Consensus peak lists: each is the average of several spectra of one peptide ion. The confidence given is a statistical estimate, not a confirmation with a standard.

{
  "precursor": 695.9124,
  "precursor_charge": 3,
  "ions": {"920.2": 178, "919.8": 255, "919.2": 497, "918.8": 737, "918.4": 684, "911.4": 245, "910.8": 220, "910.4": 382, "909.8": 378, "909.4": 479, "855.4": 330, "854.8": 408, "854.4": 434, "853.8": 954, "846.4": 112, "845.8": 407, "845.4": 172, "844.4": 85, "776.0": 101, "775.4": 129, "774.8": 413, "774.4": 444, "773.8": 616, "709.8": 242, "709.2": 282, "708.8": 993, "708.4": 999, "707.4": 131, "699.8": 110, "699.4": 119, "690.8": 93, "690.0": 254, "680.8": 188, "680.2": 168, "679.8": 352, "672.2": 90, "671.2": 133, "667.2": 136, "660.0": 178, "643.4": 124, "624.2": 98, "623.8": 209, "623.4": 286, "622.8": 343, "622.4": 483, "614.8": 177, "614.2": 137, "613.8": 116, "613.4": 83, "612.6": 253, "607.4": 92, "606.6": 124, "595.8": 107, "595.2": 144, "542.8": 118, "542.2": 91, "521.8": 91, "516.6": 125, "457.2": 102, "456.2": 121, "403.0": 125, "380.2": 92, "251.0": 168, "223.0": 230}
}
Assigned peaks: 251.0 b2 | 380.2 b3 | 542.2 y9++ | 622.4 y10++ | 643.4 y5 | 667.2 y16+++ | 671.2 b5 | 679.8 y11++ | 690.0 precursor-H2O+++ | 708.4 y12++ | 773.8 y13++ | 853.8 y14++ | 918.8 y15++
Possible identities:
  SYEC[+57.0215]MGDC[+57.0215]GDMHSYMSR (confidence 0.99)
Mods: carbamidomethylation on C4 and carbamidomethylation on C8
Elemental formula: C81H120N24O31S5
Calculated mass: 2084.7155 Da
Bond coverage: 9 of 16

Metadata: The sample originates from Danio rerio. Fragmentation method: CID. Expect fragment mass errors of up to 0.5 m/z.